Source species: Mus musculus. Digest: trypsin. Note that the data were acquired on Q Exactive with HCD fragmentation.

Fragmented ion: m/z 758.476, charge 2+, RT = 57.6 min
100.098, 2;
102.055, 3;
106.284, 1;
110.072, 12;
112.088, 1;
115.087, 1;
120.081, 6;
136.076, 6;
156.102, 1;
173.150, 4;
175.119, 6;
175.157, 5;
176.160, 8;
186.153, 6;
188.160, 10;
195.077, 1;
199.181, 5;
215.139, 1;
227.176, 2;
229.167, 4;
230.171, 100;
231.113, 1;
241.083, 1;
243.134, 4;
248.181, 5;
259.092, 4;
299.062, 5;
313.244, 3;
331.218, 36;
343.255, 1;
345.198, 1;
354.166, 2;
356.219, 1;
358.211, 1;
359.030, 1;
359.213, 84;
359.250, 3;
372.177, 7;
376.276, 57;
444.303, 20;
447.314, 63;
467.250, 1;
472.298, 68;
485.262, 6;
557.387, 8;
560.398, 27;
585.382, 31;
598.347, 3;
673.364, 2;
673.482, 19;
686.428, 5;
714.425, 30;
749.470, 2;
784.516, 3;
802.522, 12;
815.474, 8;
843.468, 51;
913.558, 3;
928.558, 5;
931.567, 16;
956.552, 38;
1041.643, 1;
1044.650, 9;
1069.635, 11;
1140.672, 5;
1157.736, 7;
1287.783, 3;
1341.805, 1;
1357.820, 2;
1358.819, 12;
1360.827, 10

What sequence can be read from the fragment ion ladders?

The precursor sits at m/z 758.476 with charge 2+, so the neutral mass is 1514.937 Da.

Beginning at water plus a proton (19.018), read the y ions from the C-terminus:
y1 376.276: +357.258 = K(+229.16)
y2 447.314: +71.038 = A
y3 560.398: +113.084 = L/I
y4 673.482: +113.084 = L/I
y5 802.522: +129.040 = E
y6 931.567: +129.045 = E
y7 1044.650: +113.083 = L/I
y8 1157.736: +113.086 = L/I
Spacing between the final y ion and MH+: 358.21 = E with the terminal +229.16

b fragments, read from the N-terminus, starting with one proton (1.007):
b1 359.213: +358.206 = E with the terminal +229.16
b2 472.298: +113.085 = L/I
b3 585.382: +113.084 = L/I
b4 714.425: +129.043 = E
b5 843.468: +129.043 = E
b6 956.552: +113.084 = L/I
b7 1069.635: +113.083 = L/I
b8 1140.672: +71.037 = A
Remaining mass between the last b ion and MH+ - H2O: 357.26 = K(+229.16)

Peptide match [+229.1629]-ELIEELIAK[+229.1629]; calc. mass 1514.933 Da. The ladders do not distinguish L from I.

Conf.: confident, 99%
Peak assignments: 376.276 [y1]; 447.314 [y2]; 560.398 [y3]; 673.482 [y4]; 802.522 [y5]; 931.567 [y6]; 1044.650 [y7]; 1157.736 [y8]; 359.213 [b1]; 472.298 [b2]; 585.382 [b3]; 714.425 [b4]; 843.468 [b5]; 956.552 [b6]; 1069.635 [b7]; 1140.672 [b8]; 359.250 [y1-NH3]; 784.516 [y5-H2O]; 913.558 [y6-H2O]; 331.218 [a1]; 444.303 [a2]; 557.387 [a3]; 686.428 [a4]; 815.474 [a5]; 928.558 [a6]; 1041.643 [a7]; 749.470 [p-H2O²⁺]; 199.181 [internal LI-CO]; 215.139 [internal IE-CO]; 227.176 [internal LI]; 241.083 [internal EE-H2O]; 243.134 [internal IE]; 259.092 [internal EE]; 354.166 [internal IEE-H2O]; 356.219 [internal LIE]; 372.177 [internal IEE]; 485.262 [internal LIEE]; 102.055 [imm E]; 230.171 [cleaved tag]